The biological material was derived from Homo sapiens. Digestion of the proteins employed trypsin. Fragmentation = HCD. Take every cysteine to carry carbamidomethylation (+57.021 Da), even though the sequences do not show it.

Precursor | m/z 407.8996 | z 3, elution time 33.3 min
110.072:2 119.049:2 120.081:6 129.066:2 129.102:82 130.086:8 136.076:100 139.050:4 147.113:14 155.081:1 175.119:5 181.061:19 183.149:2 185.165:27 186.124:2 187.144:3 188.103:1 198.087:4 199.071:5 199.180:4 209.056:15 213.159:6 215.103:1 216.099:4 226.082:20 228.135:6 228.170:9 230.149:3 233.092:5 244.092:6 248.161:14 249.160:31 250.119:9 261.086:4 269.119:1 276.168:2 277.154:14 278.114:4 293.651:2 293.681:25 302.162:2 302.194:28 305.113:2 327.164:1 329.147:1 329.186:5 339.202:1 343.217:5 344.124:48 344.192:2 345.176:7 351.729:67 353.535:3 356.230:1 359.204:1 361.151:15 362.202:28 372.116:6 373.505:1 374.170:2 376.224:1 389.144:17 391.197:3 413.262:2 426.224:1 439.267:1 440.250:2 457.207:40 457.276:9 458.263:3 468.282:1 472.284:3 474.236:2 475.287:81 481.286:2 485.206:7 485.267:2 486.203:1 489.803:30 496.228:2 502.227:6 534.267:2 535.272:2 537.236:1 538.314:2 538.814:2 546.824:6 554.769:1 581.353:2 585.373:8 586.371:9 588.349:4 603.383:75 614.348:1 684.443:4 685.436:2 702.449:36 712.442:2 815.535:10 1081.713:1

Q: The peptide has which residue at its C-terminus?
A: Lysine, K.

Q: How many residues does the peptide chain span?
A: Residues: 10.

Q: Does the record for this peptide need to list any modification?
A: No modifications to list.

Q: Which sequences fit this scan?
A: ENYLVKINTK 0.99

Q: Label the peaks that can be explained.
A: 136.076 -> imm(Y), 129.102 -> y1-H2O, 475.287 -> y4, 603.383 -> y5, 351.729 -> y6++, 702.449 -> y6, 249.160 -> internal-YL-CO, 489.803 -> y8++, 362.202 -> y3, 302.194 -> y5++, 185.165 -> internal-LV-CO, 293.681 -> y5-NH3++, 226.082 -> b2-H2O, 389.144 -> b3-H2O, 248.161 -> y2, 147.113 -> y1, 277.154 -> internal-YL, 815.535 -> y7, 457.276 -> y4-H2O, 250.119 -> internal-NY-CO, 228.170 -> internal-VK, 585.373 -> y5-H2O, 130.086 -> y1-NH3, 345.176 -> y3-NH3, 213.159 -> internal-LV, 228.135 -> internal-IN, 502.227 -> b4-H2O, 546.824 -> y9++, 244.092 -> b2, 343.217 -> y6-NH3++, 278.114 -> internal-NY, 684.443 -> y6-H2O, 216.099 -> a2, 391.197 -> internal-NYL, 230.149 -> y2-H2O, 458.263 -> y4-NH3, 538.814 -> y9-NH3++ 13C, 538.314 -> y9-NH3++, 481.286 -> y8-NH3++, 344.192 -> y3-H2O, 376.224 -> internal-YLV, 356.230 -> internal-KIN

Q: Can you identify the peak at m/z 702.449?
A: Assignment for m/z 702.449: y6, i.e. the last 6 residues (VKINTK), charge 1+.